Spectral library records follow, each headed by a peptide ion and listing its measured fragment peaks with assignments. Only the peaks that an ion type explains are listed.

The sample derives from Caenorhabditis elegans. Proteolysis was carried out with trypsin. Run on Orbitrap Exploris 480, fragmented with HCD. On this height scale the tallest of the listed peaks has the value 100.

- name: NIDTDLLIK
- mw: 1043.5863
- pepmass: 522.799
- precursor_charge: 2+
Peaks
- 129.1017=12 = y1-H2O
- 130.0857=10 = y1-NH3
- 147.1121=18 = y1
- 200.1384=100 = a2
- 201.1220=4 = internal ID-CO
- 211.1071=2 = b2-NH3
- 217.0811=2 = internal DT
- 228.1330=12 = b2
- 229.1164=3 = internal ID
- 260.1947=11 = y2
- 330.1654=4 = internal IDT
- 332.1074=8 = internal DTD
- 342.1999=3 = internal DLL
- 343.1567=2 = b3
- 373.2798=6 = y3
- 443.2506=3 = internal TDLL
- 445.1901=17 = internal IDTD
- 486.3625=7 = y4
- 601.3879=4 = y5
- 702.4333=16 = y6
- 799.4509=5 = y7-H2O
- 817.4627=66 = y7
- 930.5413=3 = y8
Probability: 99%

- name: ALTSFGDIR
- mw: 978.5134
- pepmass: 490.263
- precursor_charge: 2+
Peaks
- 120.0802=28 = Imm-F
- 157.1326=100 = a2
- 158.0916=4 = y1-NH3
- 161.0912=10 = internal TS-CO
- 171.0755=8 = internal TS-H2O
- 175.1186=14 = y1
- 185.1275=33 = b2
- 189.0864=7 = internal TS
- 268.1647=4 = b3-H2O
- 288.2013=73 = y2
- 355.1967=7 = b4-H2O
- 445.7390=7 = y8-H2O 2+
- 460.2468=19 = y4
- 607.3163=35 = y5
- 694.3485=47 = y6
- 795.3958=84 = y7
Probability: 99%

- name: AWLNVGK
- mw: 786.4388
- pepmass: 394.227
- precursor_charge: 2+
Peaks
- 129.1013=49 = y1-H2O
- 130.0857=37 = y1-NH3
- 147.1122=55 = y1
- 204.1332=46 = y2
- 230.1259=54 = a2
- 258.1222=47 = b2
- 303.2019=37 = y3
- 350.1968=18 = y6-NH3 2+
- 400.2209=14 = y4-NH3
- 417.2437=27 = y4
- 530.3267=100 = y5
Probability: 99%

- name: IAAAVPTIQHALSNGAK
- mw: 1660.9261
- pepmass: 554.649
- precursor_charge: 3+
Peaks
- 129.1014=16 = y1-H2O
- 143.0808=13 = internal AA
- 143.1156=7 = internal AV-CO
- 147.1123=14 = y1
- 157.1325=37 = a2
- 171.1122=5 = internal AV
- 185.1277=52 = b2
- 197.1278=11 = internal VP
- 199.1059=7 = internal PT
- 201.1229=5 = y2-NH3
- 214.1172=25 = internal AAA
- 218.1487=5 = y2
- 242.1492=8 = internal IQ
- 256.1640=18 = b3
- 299.2076=4 = a4
- 313.1857=11 = internal AAAV
- 327.2010=9 = b4
- 440.2478=6 = internal PTIQ
- 519.7862=9 = y10 2+
- 561.3052=6 = y11-H2O 2+
- 570.3114=6 = y11 2+
- 589.3300=7 = y6
- 609.8325=12 = y12-H2O 2+
- 610.3280=12 = y12-NH3 2+
- 618.8351=100 = y12 2+
- 660.3617=12 = y7
- 668.3695=16 = y13 2+
- 739.4049=10 = y15 2+
- 797.4233=20 = y8
- 908.4520=5 = y9-NH3
- 925.4850=10 = y9
- 1038.5558=5 = y10
- 1139.6079=6 = y11
- 1236.6582=38 = y12
Probability: 99%